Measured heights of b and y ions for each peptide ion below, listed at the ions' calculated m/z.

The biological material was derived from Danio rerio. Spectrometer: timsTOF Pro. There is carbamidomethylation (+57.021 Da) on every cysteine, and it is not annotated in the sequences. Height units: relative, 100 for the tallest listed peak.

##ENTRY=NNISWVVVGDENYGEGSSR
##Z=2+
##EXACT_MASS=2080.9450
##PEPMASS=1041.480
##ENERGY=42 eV
# m/z	intensidade	atribuição
229.093	58	b2
342.177	100	b3
406.204	74	y4
429.209	58	b4
535.247	31	y5
592.269	25	y6
615.289	53	b5
714.357	55	b6
755.332	28	y7
813.425	53	b7
869.375	41	y8
912.494	48	b8
998.417	11	y9
1084.542	30	b10
1113.444	23	y10
1170.466	11	y11
1269.534	10	y12
1368.603	38	y13

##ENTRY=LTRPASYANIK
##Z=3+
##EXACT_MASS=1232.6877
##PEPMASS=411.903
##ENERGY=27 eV
# m/z	intensidade	atribuição
260.197	24	y2
304.674	32	y5 2+
371.240	79	b3
374.240	71	y3
395.216	48	b7 2+
432.235	39	y8 2+
445.277	68	y4
510.285	10	y9 2+
539.330	23	b5
560.809	41	y10 2+
608.340	31	y5
626.362	100	b6
695.372	8	y6
766.409	21	y7
789.425	32	b7
863.462	39	y8
974.505	18	b9

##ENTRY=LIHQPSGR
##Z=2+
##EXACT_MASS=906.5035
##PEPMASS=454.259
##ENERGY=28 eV
# m/z	intensidade	atribuição
232.140	5	y2
319.172	5	y3
364.234	14	b3
416.225	100	y4
492.293	11	b4
544.284	38	y5
589.346	3	b5
681.343	22	y6
733.399	5	b7
794.427	3	y7

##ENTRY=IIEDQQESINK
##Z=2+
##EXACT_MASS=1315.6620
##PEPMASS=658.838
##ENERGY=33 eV
# m/z	intensidade	atribuição
227.175	42	b2
261.156	51	y2
356.218	49	b3
374.240	39	y3
461.272	100	y4
471.245	26	b4
590.314	67	y5
599.304	10	b5
718.373	65	y6
727.362	48	b6
846.432	47	y7
856.405	8	b7
943.437	19	b8
961.458	19	y8
1090.501	79	y9
1203.585	19	y10

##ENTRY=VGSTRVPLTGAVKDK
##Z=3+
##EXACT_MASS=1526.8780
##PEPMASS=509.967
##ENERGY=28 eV
# m/z	intensidade	atribuição
262.140	6	y2
300.677	44	b6 2+
309.184	29	y6 2+
345.177	13	b4
349.203	35	b7 2+
359.708	47	y7 2+
390.235	33	y3
405.745	19	b8 2+
456.269	51	b9 2+
464.777	31	y9 2+
484.780	33	b10 2+
489.303	28	y4
501.278	55	b5
514.311	22	y10 2+
520.298	64	b11 2+
560.340	38	y5
569.833	40	b12 2+
600.346	72	b6
617.362	35	y6
633.880	33	b13 2+
642.885	38	y12 2+
686.401	24	y13 2+
691.394	53	b14 2+
697.399	46	b7
714.912	100	y14 2+
718.409	29	y7
810.483	19	b8
831.493	7	y8
911.531	10	b9
928.546	22	y9
968.552	8	b10
1027.615	9	y10
1039.589	23	b11
1138.658	7	b12

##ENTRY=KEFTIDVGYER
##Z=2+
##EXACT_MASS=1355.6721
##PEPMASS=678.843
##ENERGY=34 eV
# m/z	intensidade	atribuição
258.145	49	b2
304.162	29	y2
405.213	98	b3
467.225	57	y3
506.261	100	b4
524.246	30	y4
619.345	80	b5
623.315	68	y5
734.372	15	b6
738.342	27	y6
851.426	24	y7
952.473	40	y8
1099.542	71	y9
1228.584	71	y10

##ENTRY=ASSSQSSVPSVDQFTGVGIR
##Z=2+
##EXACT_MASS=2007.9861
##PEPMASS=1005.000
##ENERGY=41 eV
# m/z	intensidade	atribuição
288.203	25	y2
333.140	73	b4
461.199	50	b5
501.314	57	y5
548.231	48	b6
602.362	45	y6
635.263	52	b7
734.332	100	b8
749.430	95	y7
877.489	23	y8
992.516	64	y9
1275.669	20	y12

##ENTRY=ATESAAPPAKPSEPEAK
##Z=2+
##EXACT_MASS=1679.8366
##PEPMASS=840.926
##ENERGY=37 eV
# m/z	intensidade	atribuição
302.135	29	b3
347.193	28	y3
389.167	29	b4
444.245	44	y4
460.204	50	b5
531.241	100	b6
573.288	21	y5
628.294	26	b7
660.320	38	y6
725.346	37	b8
757.373	64	y7
796.384	21	b9
885.468	16	y8
924.479	28	b10
956.505	39	y9
1021.531	19	b11
1053.557	25	y10
1108.563	21	b12
1150.610	44	y11
1221.647	9	y12
1237.606	11	b13
1609.807	8	y16

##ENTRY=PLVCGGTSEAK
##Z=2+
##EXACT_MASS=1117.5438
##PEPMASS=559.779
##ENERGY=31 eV
# m/z	intensidade	atribuição
211.144	17	b2
218.150	18	y2
310.213	34	b3
347.193	11	y3
434.225	20	y4
470.243	9	b4
527.265	11	b5
535.272	19	y5
584.286	9	b6
592.294	24	y6
649.315	100	y7
685.334	10	b7
772.366	11	b8
809.346	88	y8
901.408	3	b9
908.414	42	y9
1021.498	31	y10

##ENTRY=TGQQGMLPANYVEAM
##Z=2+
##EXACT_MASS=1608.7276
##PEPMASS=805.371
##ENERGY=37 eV
# m/z	intensidade	atribuição
221.095	25	y2
287.135	51	b3
350.138	9	y3
415.194	28	b4
449.206	21	y4
472.215	29	b5
603.256	25	b6
612.270	10	y5
716.340	48	b7
726.313	34	y6
797.350	100	y7
884.429	59	b9
894.403	56	y8
998.472	23	b10
1007.487	22	y9
1161.536	24	b11
1195.549	22	y11
1260.604	10	b12
1460.684	17	b14

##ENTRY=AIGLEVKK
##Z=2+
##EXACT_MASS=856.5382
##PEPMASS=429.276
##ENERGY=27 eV
# m/z	intensidade	atribuição
242.150	62	b3
275.208	53	y2
374.276	100	y3
484.277	46	b5
503.319	49	y4
616.403	55	y5
673.424	78	y6
711.440	31	b7
786.508	49	y7

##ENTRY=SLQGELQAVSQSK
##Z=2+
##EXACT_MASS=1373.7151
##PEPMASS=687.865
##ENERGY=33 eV
# m/z	intensidade	atribuição
234.145	100	y2
329.182	72	b3
362.203	31	y3
386.203	61	b4
449.235	49	y4
548.304	85	y5
619.341	27	y6
628.330	54	b6
747.400	36	y7
827.426	46	b8
860.484	15	y8
1174.606	40	y11